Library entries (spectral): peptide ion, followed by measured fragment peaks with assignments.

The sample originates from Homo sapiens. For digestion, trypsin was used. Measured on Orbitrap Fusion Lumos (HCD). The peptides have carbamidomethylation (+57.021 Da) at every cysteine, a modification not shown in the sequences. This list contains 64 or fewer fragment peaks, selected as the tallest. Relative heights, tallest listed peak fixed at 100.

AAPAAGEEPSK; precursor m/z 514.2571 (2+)
102.055 11 imm(E)
110.071 38
115.087 20 a2
120.081 11
129.102 64 y1-H2O
130.086 13 y1-NH3
136.076 36
141.102 42 AP-CO internal
143.082 13 b2
147.113 24 y1
159.076 7 GE-CO internal
169.097 50 AP internal
171.076 6
171.113 6
175.119 13
178.311 15
184.073 8
187.071 7 GE internal
189.087 10
226.119 8
227.128 51
234.145 9 y2
239.114 9
240.134 23 b3
241.144 6
251.068 7
252.159 8
253.143 7
272.172 6
277.143 10
283.144 10
295.154 6
301.130 6
313.187 7 y3-H2O
329.693 8
331.198 62 y3
332.126 9
350.137 26
355.186 12
373.197 6
374.137 7
376.152 12
393.179 7
394.163 17
417.179 6
426.199 6 PAAGE internal
442.230 10 y4-H2O
442.266 10
443.220 99 y9(2+)
453.164 8
454.195 10
454.266 12
460.241 9 y4
486.268 22
496.206 14
545.624 6
545.958 6
555.241 15 PAAGEE internal
646.305 38 y6
658.366 9
713.358 14
717.342 100 y7
788.379 86 y8
885.431 24 y9
Reliability: 99%